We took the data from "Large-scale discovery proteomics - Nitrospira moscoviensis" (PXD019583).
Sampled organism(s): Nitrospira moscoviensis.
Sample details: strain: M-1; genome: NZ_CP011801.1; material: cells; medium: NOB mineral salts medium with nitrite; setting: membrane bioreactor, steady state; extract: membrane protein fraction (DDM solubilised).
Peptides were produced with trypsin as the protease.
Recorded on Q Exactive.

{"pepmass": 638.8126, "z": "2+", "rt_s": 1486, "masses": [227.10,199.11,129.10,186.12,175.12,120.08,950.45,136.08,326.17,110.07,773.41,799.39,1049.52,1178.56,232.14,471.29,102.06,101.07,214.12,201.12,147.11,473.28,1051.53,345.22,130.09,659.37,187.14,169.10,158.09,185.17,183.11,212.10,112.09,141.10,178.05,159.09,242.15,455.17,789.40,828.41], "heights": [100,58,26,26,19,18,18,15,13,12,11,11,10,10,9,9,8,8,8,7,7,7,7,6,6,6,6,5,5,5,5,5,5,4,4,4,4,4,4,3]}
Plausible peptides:
- KETM[Oxidation]PAPSGSGAK (60%)
- other (40%)
Peak assignments: 147.11 [y1]; 129.10 [y1-18]; 130.09 [y1-17]; 201.12 [y2-17]; 102.06 [immonium E]